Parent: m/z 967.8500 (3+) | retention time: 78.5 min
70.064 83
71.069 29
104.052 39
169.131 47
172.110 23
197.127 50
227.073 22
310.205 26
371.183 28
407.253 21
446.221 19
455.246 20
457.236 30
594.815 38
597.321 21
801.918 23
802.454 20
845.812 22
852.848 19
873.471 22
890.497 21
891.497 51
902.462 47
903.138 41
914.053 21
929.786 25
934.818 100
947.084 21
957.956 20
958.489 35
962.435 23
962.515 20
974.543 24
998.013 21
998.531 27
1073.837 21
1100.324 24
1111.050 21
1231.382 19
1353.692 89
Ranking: no confident match
Measured neutral mass: 2900.528 Da

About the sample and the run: The specimen is from Morus alba. Recorded for this sample: material: suspension culture cells; extract: total protein, phenol extraction, tryptic digest. The enzyme used for digestion was trypsin. Spectra from 6550 iFunnel Q-TOF LC/MS, fragmentation method CID.